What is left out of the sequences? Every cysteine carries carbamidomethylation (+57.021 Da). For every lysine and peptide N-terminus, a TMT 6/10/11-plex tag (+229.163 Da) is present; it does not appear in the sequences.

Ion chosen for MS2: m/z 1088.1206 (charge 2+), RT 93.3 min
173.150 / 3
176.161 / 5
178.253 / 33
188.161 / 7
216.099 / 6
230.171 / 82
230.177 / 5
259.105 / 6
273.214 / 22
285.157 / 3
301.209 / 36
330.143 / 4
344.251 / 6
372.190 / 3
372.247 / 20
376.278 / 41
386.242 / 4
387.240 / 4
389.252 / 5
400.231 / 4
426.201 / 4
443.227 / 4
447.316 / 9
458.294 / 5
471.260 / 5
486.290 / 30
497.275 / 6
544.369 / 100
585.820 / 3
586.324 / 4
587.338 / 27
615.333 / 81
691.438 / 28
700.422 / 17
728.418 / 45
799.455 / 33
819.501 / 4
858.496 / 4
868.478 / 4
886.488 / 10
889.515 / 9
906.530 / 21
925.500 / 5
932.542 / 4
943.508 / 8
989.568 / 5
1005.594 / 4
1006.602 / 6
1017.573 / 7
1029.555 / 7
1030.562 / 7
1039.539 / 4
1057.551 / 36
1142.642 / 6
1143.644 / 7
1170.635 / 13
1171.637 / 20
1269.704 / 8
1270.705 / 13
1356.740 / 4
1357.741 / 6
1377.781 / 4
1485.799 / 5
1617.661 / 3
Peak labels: 376.28 y(1) +K, 447.32 y(2) +A, 544.37 y(3) +P, 691.44 y(4) +F, 819.50 y(5) +Q, 906.53 y(6) +S, 1005.59 y(7) +V, 301.21 b(1) +A, 372.25 b(2) +A, 486.29 b(3) +N, 615.33 b(4) +E, 728.42 b(5) +I, 799.46 b(6) +A, 886.49 b(7) +S, 943.51 b(8) +G, 1057.55 b(9) +N, 1170.64 b(10) +L, 1269.70 b(11) +V, 1356.74 b(12) +S, 868.48 b(7)-H2O, 925.50 b(8)-H2O, 1039.54 b(9)-H2O, 273.21 a(1), 344.25 a(2), 458.29 a(3), 587.34 a(4), 700.42 a(5), 858.50 a(7), 1029.56 a(9), 1142.64 a(10), 216.10 int. SQ, 259.11 int. SGN, 285.16 int. GNL, 330.14 int. ASGN, 372.19 int. SGNL, 230.17 tag ion, 1030.56 a(9) iso1, 1143.64 a(10) iso1
Possible sequences:
- AANEIASGNLVSQFPAK | high
PTMs: only the fixed ones
Formula: C91[13C]8H161N23[15N]2O29
Theoretical neutral mass: 2174.2101 Da
Precursor error: +7.6 ppm
Explained intensity: 81%
Backbone bonds with an ion: 16 of 16
Organism: Desulfitobacterium hafniense

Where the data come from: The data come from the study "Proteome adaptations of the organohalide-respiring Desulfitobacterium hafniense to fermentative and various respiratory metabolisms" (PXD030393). The analysed material came from Desulfitobacterium hafniense DCB-2. The sample: strain: DCB-2; material: cells; extract: OFF-Gel peptide fraction; fraction: 07. Digestion of the proteins employed trypsin. Instrument: Orbitrap Fusion Lumos, HCD.